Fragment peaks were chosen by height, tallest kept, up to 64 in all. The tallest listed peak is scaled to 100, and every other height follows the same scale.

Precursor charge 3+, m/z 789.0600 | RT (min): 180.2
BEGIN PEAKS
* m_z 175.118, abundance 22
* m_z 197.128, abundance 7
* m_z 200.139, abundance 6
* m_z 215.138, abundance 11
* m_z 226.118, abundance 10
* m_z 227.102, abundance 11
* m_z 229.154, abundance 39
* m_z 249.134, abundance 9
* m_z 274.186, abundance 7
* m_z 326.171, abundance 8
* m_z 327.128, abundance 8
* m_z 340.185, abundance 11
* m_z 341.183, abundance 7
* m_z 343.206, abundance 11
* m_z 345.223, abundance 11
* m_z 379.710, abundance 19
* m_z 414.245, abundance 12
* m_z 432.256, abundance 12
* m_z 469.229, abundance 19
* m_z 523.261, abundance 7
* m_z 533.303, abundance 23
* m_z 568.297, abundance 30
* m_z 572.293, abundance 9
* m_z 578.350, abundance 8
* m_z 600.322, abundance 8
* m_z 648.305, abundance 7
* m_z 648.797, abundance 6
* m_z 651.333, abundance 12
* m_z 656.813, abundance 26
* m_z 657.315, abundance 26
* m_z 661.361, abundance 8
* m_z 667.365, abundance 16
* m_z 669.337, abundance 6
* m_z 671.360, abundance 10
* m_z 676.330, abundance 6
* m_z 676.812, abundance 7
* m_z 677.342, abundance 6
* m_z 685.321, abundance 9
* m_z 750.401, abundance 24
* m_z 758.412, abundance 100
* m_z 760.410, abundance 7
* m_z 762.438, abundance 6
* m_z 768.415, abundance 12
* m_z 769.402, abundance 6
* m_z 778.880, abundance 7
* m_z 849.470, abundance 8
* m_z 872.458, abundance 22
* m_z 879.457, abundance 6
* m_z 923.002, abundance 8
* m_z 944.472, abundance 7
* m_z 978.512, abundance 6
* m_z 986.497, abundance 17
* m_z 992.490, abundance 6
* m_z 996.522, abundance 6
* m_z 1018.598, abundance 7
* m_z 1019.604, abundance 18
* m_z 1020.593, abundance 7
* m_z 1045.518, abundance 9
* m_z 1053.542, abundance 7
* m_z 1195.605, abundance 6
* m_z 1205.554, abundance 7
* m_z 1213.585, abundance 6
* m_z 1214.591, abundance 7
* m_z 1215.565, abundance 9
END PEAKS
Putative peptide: VPEIEVTVEGPNN[Deamidated]NNPQTSAVR (0.50); alternatively VPEIEVTVEGPN[Deamidated]NNNPQTSAVR (0.45)
Too few site-determining ions to place the modification firmly.
From protein: General transcription factor II-I (GTF2I, P78347) | Residues: 681-702 | Organism: Homo sapiens
Peak labels for the first candidate:
175.12,y1
274.19,y2
345.22,y3
432.26,y4
533.30,y5
661.36,y6
758.41,y7
379.71,y7^2
872.46,y8
986.50,y9
1215.57,y11
656.81,y12^2
685.32,y13^2
197.13,b2
326.17,b3
568.30,b5
667.37,b6
768.42,b7
996.52,b9
1053.54,b10
414.25,y4-H2O
648.31,y12-NH3^2
676.81,y13-NH3^2
750.40,b7-H2O
849.47,b8-H2O
978.51,b9-H2O
226.12,int(PQ)
227.10,int(PE)
327.13,int(PNN[Deamidated])
340.19,int(PEI)
469.23,int(PEIE)
657.32,y12^2 13C

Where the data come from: Species sampled: Homo sapiens. Digestion enzyme: trypsin. Fragmentation | HCD.